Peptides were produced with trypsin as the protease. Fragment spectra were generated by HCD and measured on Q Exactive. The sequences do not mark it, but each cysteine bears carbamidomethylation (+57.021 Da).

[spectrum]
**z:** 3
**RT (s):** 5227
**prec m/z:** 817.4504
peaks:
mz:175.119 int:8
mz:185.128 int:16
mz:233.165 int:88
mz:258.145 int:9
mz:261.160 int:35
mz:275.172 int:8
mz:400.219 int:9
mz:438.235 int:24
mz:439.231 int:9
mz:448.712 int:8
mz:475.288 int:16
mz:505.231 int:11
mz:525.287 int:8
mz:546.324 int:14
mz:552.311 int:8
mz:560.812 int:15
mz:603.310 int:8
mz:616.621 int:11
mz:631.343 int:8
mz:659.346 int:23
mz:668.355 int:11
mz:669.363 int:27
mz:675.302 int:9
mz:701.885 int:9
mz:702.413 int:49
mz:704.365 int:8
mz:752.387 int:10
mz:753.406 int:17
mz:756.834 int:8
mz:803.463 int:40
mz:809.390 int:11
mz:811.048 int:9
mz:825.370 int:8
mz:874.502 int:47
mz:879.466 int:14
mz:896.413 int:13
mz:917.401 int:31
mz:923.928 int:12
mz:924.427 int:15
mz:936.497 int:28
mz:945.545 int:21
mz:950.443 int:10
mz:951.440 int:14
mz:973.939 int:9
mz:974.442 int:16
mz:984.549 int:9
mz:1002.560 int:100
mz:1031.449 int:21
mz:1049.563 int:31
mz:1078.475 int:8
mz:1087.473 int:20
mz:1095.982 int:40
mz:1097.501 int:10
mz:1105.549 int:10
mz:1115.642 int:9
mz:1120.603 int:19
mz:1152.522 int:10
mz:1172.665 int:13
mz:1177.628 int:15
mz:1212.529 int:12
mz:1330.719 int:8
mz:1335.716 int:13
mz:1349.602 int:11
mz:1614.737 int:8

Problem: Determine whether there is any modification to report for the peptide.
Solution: None.

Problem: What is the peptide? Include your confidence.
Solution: IASGAAHATVGIAGTGIGAATGVATGGLK [0.99]

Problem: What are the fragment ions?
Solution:
b2 185.128
TVG internal 258.145
b5 400.219
y5 475.288
b12^2 525.287
y6 546.324
b13^2 560.812
b16-H2O^2 659.346
b16^2 668.355
y8 702.413
b18^2 753.406
y9 803.463
y10 874.502
b10 879.466
b11 936.497
y11 945.545
y12-H2O 984.549
y12 1002.560
b12 1049.563
y13 1115.642
b13 1120.603
y14 1172.665
b14 1177.628
y16 1330.719
b16 1335.716

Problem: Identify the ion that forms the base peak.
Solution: At m/z 1002.560: y12, corresponding to the last 12 residues (GAATGVATGGLK), charge 1+.

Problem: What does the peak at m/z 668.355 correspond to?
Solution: m/z 668.355 is b16^2: the first 16 residues (IASGAAHATVGIAGTG), charge 2+.